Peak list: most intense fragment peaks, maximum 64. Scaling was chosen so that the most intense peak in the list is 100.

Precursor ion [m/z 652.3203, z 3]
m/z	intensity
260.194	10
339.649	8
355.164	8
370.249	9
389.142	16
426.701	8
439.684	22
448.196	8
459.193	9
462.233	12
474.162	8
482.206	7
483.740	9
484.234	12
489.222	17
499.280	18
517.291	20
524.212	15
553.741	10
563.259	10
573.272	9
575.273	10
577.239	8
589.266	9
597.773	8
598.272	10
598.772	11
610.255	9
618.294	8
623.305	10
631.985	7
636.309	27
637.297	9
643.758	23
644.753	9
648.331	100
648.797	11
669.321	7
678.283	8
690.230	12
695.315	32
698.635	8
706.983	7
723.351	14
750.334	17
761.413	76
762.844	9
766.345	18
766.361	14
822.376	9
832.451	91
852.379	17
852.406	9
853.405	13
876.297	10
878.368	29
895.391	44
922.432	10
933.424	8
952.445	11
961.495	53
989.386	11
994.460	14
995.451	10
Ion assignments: y2 at 260.19, b6-NH3 2+ at 339.65, int(MEQ) at 389.14, b8-NH3 2+ at 439.68, b8 2+ at 448.20, b9-NH3 2+ at 489.22, y4-H2O at 499.28, y4 at 517.29, b5 at 524.21, b10-NH3 2+ at 553.74, b11 2+ at 597.77, b11 2+ M+1 at 598.27, b11 2+ M+2 at 598.77, y16 3+ at 623.31, y5 at 648.33, b6-NH3 at 678.28, b6 at 695.32, y6 at 761.41, b7 at 766.35, y7 at 832.45, b8-NH3 at 878.37, b8 at 895.39, y8 at 961.50, b9 at 994.46
Proposed peptides: {"SGNQHK[+43.0058]AEVEAIMEQLK": "90%"}
PTMs: carbamylation on K6; Monoisotopic mass: 1953.9578 Da; Explained intensity: 60%; Bonds covered: 11 of 16

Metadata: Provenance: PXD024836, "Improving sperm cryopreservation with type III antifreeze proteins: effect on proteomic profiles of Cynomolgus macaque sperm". Recorded for this sample: organism: Macaca fascicularis; material: sperm. The protease here was trypsin. Data acquired on timsTOF Pro.